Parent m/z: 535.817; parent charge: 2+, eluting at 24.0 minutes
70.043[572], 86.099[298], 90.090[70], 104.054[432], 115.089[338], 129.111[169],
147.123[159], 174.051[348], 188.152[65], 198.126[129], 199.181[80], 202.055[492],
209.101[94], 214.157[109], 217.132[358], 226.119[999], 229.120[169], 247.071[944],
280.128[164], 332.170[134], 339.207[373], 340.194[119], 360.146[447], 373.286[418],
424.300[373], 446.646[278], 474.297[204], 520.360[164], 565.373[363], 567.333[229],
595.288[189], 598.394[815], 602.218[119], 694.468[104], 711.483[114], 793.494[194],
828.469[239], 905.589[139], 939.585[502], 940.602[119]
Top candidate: MDILPQLLK - 0.99
Modified residues: none | Molecular formula: C49H87N11O13S | Calculated monoisotopic mass: 1069.6206 Da | Matched intensity: 40% | From protein: Sperm-associated antigen 6 isoform X1 (411495, A0A7M7R5I7) | Position in protein: 82-90 | Protein's organism: Apis mellifera | Measured neutral mass: 1069.619 Da
Fragment ions: {"86.10": "imm L/I", "104.05": "imm M", "247.07": "b2", "332.17": "a3", "339.21": "internal-LPQ", "360.15": "b3", "373.29": "y3", "598.39": "y5", "694.47": "y6-NH3", "711.48": "y6", "939.59": "y8", "940.60": "y8 iso1"}

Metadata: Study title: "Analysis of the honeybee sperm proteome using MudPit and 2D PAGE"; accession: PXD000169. This one is from Apis mellifera. Recorded for this sample: material: sperm; time: adult male, 2-3 weeks after emergence; method: MudPIT, strong cation exchange then C18, Agilent QTOF. Protease for the digest: trypsin.